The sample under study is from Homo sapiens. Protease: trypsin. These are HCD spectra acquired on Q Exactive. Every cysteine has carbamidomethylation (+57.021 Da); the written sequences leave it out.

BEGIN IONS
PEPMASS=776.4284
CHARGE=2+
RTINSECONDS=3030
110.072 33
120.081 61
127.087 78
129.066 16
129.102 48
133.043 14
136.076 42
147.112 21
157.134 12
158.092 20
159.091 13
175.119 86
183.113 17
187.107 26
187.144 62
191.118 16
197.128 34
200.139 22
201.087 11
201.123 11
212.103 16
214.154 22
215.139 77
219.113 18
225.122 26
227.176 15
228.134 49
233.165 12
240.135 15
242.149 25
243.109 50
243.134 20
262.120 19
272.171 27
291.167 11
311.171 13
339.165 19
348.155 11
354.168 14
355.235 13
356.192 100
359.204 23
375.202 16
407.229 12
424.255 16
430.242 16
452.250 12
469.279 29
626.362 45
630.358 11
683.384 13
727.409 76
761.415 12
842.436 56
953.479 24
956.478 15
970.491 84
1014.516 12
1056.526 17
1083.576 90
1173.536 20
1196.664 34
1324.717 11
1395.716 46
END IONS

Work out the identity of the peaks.
y1-NH3 = 158.092 | y1 = 175.119 | int PV = 197.128 | a2 = 200.139 | int QL-CO = 214.154 | int LL = 227.176 | b2 = 228.134 | int QL = 242.149 | int NQ = 243.109 | y2 = 272.171 | b3-NH3 = 339.165 | int QLL = 355.235 | b3 = 356.192 | y3 = 359.204 | y4 = 430.242 | b4-NH3 = 452.250 | b4 = 469.279 | y6 = 626.362 | y7 = 727.409 | y8 = 842.436 | y9 = 970.491 | y10 = 1083.576 | y11 = 1196.664 | y12 = 1324.717

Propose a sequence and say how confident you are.
1) INQLLQDTPVASPR: 99%

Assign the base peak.
Peak at m/z 356.192, assigned b3: the first 3 residues (INQ), charge 1+.

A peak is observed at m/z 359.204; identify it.
m/z 359.204: y3, the last 3 residues (SPR), charge 1+.

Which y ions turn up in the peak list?
y1, y2, y3, y4, y6, y7, y8, y9, y10, y11 and y12.

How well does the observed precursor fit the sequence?
Since the calculated m/z is 776.4281, the error works out to +0.4 ppm.